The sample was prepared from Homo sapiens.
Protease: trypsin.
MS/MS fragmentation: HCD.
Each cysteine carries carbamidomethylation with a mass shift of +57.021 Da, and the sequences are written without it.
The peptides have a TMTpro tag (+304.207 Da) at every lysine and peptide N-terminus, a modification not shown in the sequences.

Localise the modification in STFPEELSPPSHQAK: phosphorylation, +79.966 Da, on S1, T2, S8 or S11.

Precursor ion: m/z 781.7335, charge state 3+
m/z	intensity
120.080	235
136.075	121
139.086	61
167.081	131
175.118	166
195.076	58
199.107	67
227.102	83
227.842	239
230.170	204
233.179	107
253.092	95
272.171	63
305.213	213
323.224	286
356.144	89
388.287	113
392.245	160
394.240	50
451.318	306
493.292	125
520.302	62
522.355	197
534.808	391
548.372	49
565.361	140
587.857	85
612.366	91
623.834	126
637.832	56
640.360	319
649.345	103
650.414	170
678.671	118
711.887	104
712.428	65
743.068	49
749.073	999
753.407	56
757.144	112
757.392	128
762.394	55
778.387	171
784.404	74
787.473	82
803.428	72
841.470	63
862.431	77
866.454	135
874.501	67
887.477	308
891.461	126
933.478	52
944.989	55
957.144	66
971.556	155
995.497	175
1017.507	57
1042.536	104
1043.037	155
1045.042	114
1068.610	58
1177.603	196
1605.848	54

With the modification at S8, the peptide reads STFPEELS[+79.9663]PPSHQAK. S8 fits y7(2+) at 534.808, y5 at 874.501 and y6 at 971.556; the alternative, S11, fails to. Compatible with b3 at 640.360, b5 at 866.454 and b6 at 995.497: S8. Not compatible: T2. The observation of b1 at 392.245, b3 at 640.360 and b6 at 995.497 is consistent with S8 and inconsistent with S1.

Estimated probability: 99%
Fragment annotation:
451.32  y1
522.36  y2
650.41  y3
787.47  y4
394.24  y4(2+)
874.50  y5
971.56  y6
1068.61  y7
534.81  y7(2+)
392.25  b1
493.29  b2
640.36  b3
866.45  b5
995.50  b6
1605.85  y12-H3PO4
803.43  y12-H3PO4(2+)
1177.60  b8-H3PO4
862.43  b13-H3PO4(2+)
612.37  a3
749.07  parent-H3PO4(3+)
199.11  internal PE-CO
227.10  internal PE
356.14  internal PEE
120.08  Imm-F
305.21  tag ion